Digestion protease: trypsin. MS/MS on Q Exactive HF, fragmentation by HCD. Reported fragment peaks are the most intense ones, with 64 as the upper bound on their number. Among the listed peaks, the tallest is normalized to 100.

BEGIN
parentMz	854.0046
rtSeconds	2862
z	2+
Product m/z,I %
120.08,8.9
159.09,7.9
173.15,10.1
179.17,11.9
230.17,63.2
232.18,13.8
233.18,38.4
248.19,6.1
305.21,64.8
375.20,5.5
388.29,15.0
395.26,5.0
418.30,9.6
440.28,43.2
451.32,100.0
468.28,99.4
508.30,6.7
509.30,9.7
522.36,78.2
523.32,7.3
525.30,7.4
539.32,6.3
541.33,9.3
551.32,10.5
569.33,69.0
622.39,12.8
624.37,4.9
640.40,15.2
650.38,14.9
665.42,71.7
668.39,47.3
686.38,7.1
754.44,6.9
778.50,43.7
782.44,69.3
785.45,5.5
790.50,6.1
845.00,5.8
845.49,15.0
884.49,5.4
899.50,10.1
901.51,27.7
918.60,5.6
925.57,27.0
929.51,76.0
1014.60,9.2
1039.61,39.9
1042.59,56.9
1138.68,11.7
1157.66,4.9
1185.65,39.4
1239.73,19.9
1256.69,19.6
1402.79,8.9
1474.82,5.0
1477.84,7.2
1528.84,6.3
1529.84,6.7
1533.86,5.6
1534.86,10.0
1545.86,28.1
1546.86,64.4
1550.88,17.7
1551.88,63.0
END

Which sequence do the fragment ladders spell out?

The precursor's neutral mass is 1705.995 Da, given m/z 854.0046 and charge 2+.

y series, C-terminal residue first, counted from water plus a proton (19.018):
y1 451.32: +432.30 = K(+304.21)
y2 522.36: +71.04 = A
y3 665.42: +143.06 = E(+14.02)
y4 778.50: +113.08 = L/I
y5 925.57: +147.07 = F
y6 1039.61: +114.04 = N
y7 1138.68: +99.07 = V
y8 1239.73: +101.05 = T
Subtracting the last y ion from MH+: 467.27 = Y with the terminal +304.21

Here is the b series, read from the N-terminus and starting from a proton (1.007):
b1 468.28: +467.27 = Y with the terminal +304.21
b2 569.33: +101.05 = T
b3 668.39: +99.06 = V
b4 782.44: +114.05 = N
b5 929.51: +147.07 = F
b6 1042.59: +113.08 = L/I
b7 1185.65: +143.06 = E(+14.02)
b8 1256.69: +71.04 = A
How far from the last b ion to MH+ minus water? 432.30 = K(+304.21)

The matched sequence, (tmtpro)-YTVNFLE(me)AK(tmtpro), has a theoretical mass of 1705.990 Da. These steps cannot tell L from I.

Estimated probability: 90%
Peak annotations:
  120.08 F immonium
  305.21 intact tag
  375.20 internal NFL
  440.28 a1
  451.32 y1
  468.28 b1
  522.36 y2
  541.33 a2
  551.32 b2-H2O
  569.33 b2
  640.40 a3
  650.38 b3-H2O
  665.42 y3
  668.39 b3
  754.44 a4
  778.50 y4
  782.44 b4
  845.00 prec-H2O²⁺
  845.49 prec-NH3²⁺
  901.51 a5
  925.57 y5
  929.51 b5
  1014.60 a6
  1039.61 y6
  1042.59 b6
  1138.68 y7
  1157.66 a7
  1185.65 b7
  1239.73 y8
  1256.69 b8